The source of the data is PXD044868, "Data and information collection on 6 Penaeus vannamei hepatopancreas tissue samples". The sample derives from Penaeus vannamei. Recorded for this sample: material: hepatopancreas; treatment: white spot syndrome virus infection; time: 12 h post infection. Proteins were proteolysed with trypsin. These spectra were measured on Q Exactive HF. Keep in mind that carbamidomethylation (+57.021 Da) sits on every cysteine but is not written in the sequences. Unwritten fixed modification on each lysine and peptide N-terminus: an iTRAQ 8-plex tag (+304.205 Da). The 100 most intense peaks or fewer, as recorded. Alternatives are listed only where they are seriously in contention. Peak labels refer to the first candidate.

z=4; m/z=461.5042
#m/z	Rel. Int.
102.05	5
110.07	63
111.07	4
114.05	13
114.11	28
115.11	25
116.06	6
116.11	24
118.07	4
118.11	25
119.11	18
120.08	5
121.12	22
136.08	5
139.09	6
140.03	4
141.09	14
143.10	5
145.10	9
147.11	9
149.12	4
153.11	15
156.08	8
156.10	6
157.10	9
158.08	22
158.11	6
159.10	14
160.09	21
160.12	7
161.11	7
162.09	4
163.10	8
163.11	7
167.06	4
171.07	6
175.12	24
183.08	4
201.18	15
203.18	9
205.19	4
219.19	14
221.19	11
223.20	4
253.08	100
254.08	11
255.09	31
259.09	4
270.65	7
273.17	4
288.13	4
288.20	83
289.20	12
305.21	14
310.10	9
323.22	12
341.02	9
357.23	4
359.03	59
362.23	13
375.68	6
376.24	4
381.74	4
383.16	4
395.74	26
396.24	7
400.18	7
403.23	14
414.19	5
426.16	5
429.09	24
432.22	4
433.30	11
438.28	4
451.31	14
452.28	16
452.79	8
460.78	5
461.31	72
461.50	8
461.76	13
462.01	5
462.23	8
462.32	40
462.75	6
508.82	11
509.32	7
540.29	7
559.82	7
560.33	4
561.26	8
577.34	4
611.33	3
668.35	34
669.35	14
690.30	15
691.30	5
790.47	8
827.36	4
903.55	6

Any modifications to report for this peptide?
Negative.

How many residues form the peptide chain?
Length: 12 residues.

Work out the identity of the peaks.
ion	m/z
y1 +R	175.12
y3 +QE	432.22
y4 +E	561.26
y5 +E	690.30
y6 +H	827.36
y6^2	414.19
b4	790.47
b4^2	395.74
b5 +I	903.55
b5^2	452.28
b6^2 +L	508.82
b2-NH3^2	273.17
p^4	461.50
imm(E)	102.05
imm(H)	110.07
reporter	114.11
reporter	115.11
reporter	116.11
reporter	118.11
reporter	119.11
reporter	121.12
imm(H)+i	111.07
b4^2+i	396.24
b6^2+i	509.32
y5+i	691.30

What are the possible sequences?
RTVEILHEEQER [0.99]

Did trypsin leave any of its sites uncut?
Yes, 1; the enzyme did not cut after R1.